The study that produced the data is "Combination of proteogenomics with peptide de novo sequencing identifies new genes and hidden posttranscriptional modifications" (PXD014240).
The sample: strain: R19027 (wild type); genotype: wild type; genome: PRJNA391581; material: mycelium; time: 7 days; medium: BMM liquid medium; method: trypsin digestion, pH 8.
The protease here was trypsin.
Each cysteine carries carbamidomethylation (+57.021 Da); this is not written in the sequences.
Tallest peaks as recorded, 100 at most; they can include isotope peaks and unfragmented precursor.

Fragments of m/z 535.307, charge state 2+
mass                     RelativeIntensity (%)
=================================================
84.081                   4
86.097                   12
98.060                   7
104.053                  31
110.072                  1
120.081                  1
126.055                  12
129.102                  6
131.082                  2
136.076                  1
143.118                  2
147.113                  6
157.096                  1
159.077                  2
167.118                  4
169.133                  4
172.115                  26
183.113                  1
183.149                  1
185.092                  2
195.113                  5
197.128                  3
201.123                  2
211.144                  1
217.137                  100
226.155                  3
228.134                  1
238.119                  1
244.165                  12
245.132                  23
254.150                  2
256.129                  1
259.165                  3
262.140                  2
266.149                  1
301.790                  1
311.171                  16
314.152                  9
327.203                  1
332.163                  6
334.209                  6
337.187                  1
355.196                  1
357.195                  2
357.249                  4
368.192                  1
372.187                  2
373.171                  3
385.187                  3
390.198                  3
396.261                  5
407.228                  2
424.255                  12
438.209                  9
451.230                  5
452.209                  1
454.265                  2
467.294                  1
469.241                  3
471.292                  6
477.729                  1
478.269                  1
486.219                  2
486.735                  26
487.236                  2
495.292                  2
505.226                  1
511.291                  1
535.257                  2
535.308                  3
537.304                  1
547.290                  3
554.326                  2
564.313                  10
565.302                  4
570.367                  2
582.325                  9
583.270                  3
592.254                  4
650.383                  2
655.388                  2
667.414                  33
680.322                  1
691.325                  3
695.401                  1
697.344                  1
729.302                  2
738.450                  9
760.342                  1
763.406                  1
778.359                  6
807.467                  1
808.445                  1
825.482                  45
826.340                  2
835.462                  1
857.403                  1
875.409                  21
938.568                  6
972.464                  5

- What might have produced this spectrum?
  MLSAPVNLPK (99%)

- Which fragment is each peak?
  217.137 a2
825.482 y8
667.414 y6
104.053 imm M
245.132 b2
311.171 int. PVN
86.097 imm L/I
424.255 int. PVNL
244.165 y2
738.450 y7
314.152 b3-H2O
332.163 b3
938.568 y9
129.102 y1-H2O
334.209 y6^2
471.292 y4
147.113 y1
357.249 y3
169.133 int. PV-CO
84.081 imm K-NH3
535.308 precursor^2
197.128 int. PV
385.187 b4-H2O
226.155 y2-H2O
650.383 y6-NH3
201.123 int. LS
131.082 int. SA-CO
454.265 y4-NH3
159.077 int. SA
183.113 int. LS-H2O
355.196 int. SAPV
228.134 int. NL
256.129 int. SAP
808.445 b8-H2O
807.467 y8-H2O
327.203 int. VNL
183.149 int. LP-CO
211.144 int. LP
238.119 int. SAP-H2O